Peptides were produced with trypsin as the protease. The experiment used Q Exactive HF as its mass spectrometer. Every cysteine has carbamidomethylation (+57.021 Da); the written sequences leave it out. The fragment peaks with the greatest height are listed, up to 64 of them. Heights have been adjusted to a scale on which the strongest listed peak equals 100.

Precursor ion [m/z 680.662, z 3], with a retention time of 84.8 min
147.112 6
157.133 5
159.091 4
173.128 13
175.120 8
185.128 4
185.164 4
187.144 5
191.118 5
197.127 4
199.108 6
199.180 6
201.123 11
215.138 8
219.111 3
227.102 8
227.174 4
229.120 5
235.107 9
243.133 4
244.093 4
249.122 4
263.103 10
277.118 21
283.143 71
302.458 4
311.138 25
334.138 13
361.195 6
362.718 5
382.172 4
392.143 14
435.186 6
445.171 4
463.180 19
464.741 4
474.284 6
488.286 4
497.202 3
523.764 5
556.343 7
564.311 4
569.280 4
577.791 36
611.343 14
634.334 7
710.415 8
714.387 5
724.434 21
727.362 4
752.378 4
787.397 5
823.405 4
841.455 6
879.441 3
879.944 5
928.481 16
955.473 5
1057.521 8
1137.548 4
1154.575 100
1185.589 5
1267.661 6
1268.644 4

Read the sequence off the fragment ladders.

The precursor, m/z 680.662 with charge state 3+, has neutral mass 2038.964 Da.

y ladder (C-terminus first), start = water + proton (19.018):
y1 175.120: +156.102 = R
y2 361.195: +186.075 = W
y3 474.284: +113.089 = L/I
y4 611.343: +137.059 = H
y5 710.415: +99.072 = V
y6 841.455: +131.040 = M
y7 928.481: +87.026 = S
y8 1057.521: +129.040 = E
y9 1154.575: +97.054 = P
y10 1267.661: +113.086 = L/I
MH+ exceeds the last y ion by 772.31, corresponding to a gap (residues unknown)

b ions: N-terminus first, starting mass one proton (1.007):
b2 311.138: +310.131 = maybe F + Y; order not shown
b3 382.172: +71.034 = A
b4 497.202: +115.030 = D

Joining the ladders at b 497.202 and y 1267.661: 276.12 = maybe E + F; order not shown

These steps get as far as <310.131>AD<276.12>LPESMVHLWR, leaving the gaps open. Mass does not tell L from I, so L stands for either.

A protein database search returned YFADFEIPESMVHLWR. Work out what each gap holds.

YF weighs 310.132, for the gap of 310.131.
FE weighs 276.111, for the gap of 276.12.
Total: 2038.961 Da calculated, 2038.964 Da from the precursor.

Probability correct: 0.99
Peak assignments: 159.091 [imm. W], 175.120 [y1], 191.118 [int(FA-CO)], 199.108 [int(PE-CO)], 215.138 [int(EI-CO)], 219.111 [int(FA)], 227.102 [int(PE)], 235.107 [int(DF-CO)], 243.133 [int(EI)], 249.122 [int(FE-CO)], 263.103 [int(DF)], 277.118 [int(FE)], 283.143 [a2], 311.138 [b2], 334.138 [int(FAD)], 361.195 [y2], 382.172 [b3], 392.143 [int(DFE)], 463.180 [int(ADFE)], 464.741 [y7++], 474.284 [y3], 497.202 [b4], 569.280 [y9-NH3++], 577.791 [y9++], 611.343 [y4], 634.334 [y10++], 710.415 [y5], 841.455 [y6], 928.481 [y7], 1057.521 [y8], 1137.548 [y9-NH3], 1154.575 [y9], 1267.661 [y10]